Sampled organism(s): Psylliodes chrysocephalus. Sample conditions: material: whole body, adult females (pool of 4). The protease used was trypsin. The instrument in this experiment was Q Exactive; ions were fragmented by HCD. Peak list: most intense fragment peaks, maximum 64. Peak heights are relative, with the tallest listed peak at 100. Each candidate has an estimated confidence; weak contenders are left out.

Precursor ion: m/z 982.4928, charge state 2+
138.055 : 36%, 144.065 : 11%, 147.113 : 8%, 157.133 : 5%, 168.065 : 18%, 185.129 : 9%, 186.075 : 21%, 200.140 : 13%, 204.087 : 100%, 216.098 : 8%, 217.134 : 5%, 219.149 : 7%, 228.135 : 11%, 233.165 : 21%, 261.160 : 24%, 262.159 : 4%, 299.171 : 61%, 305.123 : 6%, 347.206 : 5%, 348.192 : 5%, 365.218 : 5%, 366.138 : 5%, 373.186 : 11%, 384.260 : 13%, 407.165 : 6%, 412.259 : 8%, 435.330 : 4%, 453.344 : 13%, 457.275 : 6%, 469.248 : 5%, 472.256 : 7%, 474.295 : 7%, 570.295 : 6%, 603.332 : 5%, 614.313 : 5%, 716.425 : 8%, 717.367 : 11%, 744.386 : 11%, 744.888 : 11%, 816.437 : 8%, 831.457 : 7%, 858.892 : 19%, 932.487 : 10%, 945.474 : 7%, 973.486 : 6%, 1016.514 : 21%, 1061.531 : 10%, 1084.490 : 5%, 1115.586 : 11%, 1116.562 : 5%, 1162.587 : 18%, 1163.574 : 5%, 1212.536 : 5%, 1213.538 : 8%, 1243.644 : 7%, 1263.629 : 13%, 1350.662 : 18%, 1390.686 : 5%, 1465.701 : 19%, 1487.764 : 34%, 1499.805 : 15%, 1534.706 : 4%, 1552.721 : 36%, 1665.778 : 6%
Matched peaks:
  147.113 y1
  474.295 y4
  603.332 y5
  716.425 y6
  831.457 y7
  932.487 y8
  1061.531 y9
  1162.587 y10
  1263.629 y11
  1350.662 y12
  1465.701 y13
  1552.721 y14
  1665.778 y15
  185.129 b2
  299.171 b3
  412.259 b4
  614.313 b6
  1534.706 y14-H2O
  157.133 a2
  384.260 a4
  973.486 precursor-H2O++
Proposed peptide: IANLSDSTTETDLEDLVK (high)
Elemental formula: C82H138N20O35 | Explained intensity: 33% | Backbone bonds with an ion: 14 of 17 | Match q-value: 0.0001 | Protein match: Eukaryotic translation initiation factor 3 subunit G (PSYICH_LOCUS1038, A0A9P0G4K3) | Neutral mass: 1962.971 Da